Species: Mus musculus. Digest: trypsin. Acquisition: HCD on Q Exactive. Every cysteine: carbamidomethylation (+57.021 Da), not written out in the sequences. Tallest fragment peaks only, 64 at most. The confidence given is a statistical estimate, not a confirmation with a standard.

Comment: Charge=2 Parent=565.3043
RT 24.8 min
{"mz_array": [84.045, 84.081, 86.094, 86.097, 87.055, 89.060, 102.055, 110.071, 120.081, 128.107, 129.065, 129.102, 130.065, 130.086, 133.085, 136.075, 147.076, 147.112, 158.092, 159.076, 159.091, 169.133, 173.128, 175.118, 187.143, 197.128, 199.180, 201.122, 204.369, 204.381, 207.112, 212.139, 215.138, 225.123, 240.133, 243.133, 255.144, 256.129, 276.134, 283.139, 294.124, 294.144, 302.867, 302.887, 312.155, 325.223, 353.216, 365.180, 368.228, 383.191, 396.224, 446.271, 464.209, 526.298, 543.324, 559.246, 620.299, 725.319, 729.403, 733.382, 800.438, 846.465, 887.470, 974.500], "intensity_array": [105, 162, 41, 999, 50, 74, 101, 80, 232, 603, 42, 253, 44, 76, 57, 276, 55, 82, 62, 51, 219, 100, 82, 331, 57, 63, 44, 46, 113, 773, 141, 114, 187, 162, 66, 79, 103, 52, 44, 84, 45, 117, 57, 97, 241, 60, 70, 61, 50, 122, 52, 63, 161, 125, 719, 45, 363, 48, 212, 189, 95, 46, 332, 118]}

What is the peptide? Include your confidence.
(ac)-LSSAWPGTLR
Estimated confidence: very likely
Also possible: none found

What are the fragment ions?
86.097 imm. L/I; 543.324 y5; 128.107 a1; 887.470 y8; 175.118 y1; 312.155 b3-18; 159.091 imm. W; 729.403 y6; 215.138 a2; 225.123 b2-18; 526.298 y5-17; 383.191 b4-18; 974.500 y9; 800.438 y7; 243.133 b2; 446.271 y4; 158.092 y1-17; 256.129 int(PGT); 159.076 int(SA)

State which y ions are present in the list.
y1, y4, y5, y6, y7, y8 and y9.

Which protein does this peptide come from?
Heat shock protein beta-8 (Hspb8, Q9JK92), residues 56 to 65.

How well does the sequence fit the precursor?
The computed m/z is 565.3037; the error is therefore +1.1 ppm.

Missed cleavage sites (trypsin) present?
No site was missed.